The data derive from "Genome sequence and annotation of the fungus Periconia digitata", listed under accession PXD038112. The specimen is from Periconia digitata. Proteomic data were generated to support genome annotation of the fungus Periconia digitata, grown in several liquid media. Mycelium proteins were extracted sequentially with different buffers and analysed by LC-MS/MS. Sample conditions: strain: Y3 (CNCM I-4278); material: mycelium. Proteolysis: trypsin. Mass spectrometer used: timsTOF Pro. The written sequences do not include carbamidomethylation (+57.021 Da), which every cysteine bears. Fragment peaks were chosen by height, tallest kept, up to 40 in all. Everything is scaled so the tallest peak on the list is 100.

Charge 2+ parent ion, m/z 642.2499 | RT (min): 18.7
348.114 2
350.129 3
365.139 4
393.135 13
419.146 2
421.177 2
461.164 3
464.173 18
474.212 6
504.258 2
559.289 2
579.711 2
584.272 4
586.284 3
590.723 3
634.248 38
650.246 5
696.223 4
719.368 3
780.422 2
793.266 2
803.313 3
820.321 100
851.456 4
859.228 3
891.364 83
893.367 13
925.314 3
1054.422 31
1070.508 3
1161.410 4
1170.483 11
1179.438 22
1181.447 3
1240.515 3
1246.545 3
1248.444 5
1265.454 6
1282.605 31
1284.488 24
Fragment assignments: 820.32 -> y6, 891.36 -> y7, 634.25 -> y5, 1054.42 -> y8, 464.17 -> b4, 393.14 -> b3, 474.21 -> y4, 650.25 -> b5, 365.14 -> a3, 803.31 -> y6-17, 925.31 -> b7, 350.13 -> int. DYA, 793.27 -> b6-17
Proposed sequence: NDYAWCDPDK
Estimated confidence: firm, 99%
Alternatives: none in contention
PTMs: only the fixed ones
Molecular formula: C55H74N14O20S
Theoretical neutral mass: 1282.4925 Da
Error: -5.6 ppm
Backbone bonds with an ion: 6 of 9
Taxon: Periconia digitata
Cleavage: one end was not made by the enzyme
Order not shown by the fragments: N1-D2, P8-K10